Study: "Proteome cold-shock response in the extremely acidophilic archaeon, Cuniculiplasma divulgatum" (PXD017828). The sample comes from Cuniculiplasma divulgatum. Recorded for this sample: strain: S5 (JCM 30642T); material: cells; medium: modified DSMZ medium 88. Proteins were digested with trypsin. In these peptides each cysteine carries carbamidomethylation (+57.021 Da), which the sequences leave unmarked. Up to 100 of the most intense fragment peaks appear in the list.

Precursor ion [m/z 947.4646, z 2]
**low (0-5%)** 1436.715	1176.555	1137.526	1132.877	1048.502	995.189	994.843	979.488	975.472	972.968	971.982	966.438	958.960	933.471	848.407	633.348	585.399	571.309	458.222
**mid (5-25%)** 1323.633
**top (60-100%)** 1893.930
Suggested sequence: ESQLIFQDPYDSINPK (prob. 90%)
Theoretical neutral mass: 1892.9156 Da; Bonds covered: 5 of 15; Measured neutral mass: 1892.915 Da
Fragment ions:
933.471 y_8
1048.502 y_9
1176.555 y_10
1323.633 y_11
1436.715 y_12
458.222 b_4
571.309 b_5
1893.930 p